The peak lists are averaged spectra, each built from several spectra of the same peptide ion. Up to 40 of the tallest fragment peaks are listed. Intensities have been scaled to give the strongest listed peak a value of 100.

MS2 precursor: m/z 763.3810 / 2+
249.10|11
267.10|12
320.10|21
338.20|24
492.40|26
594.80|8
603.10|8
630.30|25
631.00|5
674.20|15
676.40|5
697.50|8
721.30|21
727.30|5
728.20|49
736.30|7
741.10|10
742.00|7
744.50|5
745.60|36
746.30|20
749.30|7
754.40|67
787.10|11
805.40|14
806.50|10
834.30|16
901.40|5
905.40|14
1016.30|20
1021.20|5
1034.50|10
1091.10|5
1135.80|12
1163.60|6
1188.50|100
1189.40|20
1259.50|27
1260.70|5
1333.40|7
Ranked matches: {"EHAPWALNDFGIR": 0.99}
Chemical formula: C70H100N20O19; Calculated monoisotopic mass: 1524.7474 Da; Explained intensity: 71%; Bonds covered: 7 of 12
Labelled peaks:
249.10	b2-H2O
267.10	b2
320.10	b3-H2O
338.20	b3
492.40	y4
594.80	y10++
603.10	b5-H2O
630.30	y11++
674.20	b6-H2O
676.40	b12++
721.30	y6
754.40	precursor-H2O++
805.40	b7
834.30	y7
901.40	b8-H2O
905.40	y8
1016.30	b9-H2O
1034.50	b9
1163.60	b10-H2O
1188.50	y10
1189.40	y10 M+1
1259.50	y11
1260.70	y11 M+1
1333.40	b12-H2O

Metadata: The sample was sourced from Schizosaccharomyces pombe. Fragmentation by CID. Expect fragment mass errors of up to 0.5 m/z.